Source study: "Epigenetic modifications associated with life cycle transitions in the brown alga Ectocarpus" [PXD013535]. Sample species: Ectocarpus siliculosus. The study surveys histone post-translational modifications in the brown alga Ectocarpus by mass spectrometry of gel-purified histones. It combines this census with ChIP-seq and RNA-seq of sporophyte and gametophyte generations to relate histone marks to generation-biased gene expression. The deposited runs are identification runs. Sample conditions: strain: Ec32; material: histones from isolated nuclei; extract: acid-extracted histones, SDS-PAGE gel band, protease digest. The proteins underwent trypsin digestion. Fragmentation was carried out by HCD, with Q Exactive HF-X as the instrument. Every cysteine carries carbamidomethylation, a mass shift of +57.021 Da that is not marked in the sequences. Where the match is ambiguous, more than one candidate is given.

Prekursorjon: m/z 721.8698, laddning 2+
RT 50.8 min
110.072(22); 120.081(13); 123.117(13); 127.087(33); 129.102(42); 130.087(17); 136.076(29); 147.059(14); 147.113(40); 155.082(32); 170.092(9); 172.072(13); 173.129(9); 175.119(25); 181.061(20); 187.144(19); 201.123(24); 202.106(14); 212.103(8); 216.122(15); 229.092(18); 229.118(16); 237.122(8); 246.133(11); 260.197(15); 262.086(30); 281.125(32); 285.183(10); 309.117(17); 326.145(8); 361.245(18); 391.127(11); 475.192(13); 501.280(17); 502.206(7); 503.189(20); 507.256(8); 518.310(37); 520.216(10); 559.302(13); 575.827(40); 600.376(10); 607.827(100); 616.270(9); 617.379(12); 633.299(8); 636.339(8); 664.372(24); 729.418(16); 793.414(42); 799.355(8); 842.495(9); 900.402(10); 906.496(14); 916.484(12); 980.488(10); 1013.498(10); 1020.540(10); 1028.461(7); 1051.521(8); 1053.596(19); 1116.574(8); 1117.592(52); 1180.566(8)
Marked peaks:
  147.113 y1
  260.197 y2
  361.245 y3
  664.372 y6
  793.414 y7
  906.496 y8
  1020.540 y9
  1117.592 y10
  559.302 y10 2+
  607.827 y11 2+
  636.339 y12 2+
  172.072 b2
  229.092 b3
  326.145 b4
  129.102 y1-H2O
  130.087 y1-NH3
  600.376 y6-CH4SO
  729.418 y7-CH4SO
  842.495 y8-CH4SO
  1053.596 y10-CH4SO
  575.827 y11-CH4SO 2+
  309.117 b4-NH3
  520.216 b6-NH3
  633.299 b7-NH3
Best hit: GNGPPNIEGM[Oxidation]VTLK (confidence 99%)
Modifications: oxidation on M10
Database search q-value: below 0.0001
From protein: Splicing factor, arginine/serine-rich 2 (SC-35), isoform CRA_a (Esi_0164_0021, D7FM62)